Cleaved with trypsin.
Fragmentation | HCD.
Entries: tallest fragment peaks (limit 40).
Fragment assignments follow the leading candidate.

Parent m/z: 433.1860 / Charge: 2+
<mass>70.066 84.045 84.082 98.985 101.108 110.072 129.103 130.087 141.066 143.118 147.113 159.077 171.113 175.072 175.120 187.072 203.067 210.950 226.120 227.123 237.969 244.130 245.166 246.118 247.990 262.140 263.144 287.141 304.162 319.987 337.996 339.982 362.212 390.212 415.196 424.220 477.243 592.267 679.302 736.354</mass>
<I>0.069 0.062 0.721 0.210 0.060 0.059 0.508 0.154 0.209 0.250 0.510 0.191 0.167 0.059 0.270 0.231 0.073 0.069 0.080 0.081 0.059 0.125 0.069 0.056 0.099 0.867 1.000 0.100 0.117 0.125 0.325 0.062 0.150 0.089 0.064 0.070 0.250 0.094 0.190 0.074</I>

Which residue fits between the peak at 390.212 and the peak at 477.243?
gap=87.031; residue=serine (S); residue mass=87.032

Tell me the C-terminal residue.
It is arginine (R).

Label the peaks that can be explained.
immonium Q-NH3 = 84.045, a2 = 159.077, y1 = 175.120, b2 = 187.072, y3 = 390.212, y4 = 477.243, y5 = 592.267, y6 = 679.302

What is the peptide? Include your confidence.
{"ADSDSSQR": "99%"}

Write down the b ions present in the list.
b2.

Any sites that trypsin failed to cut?
No.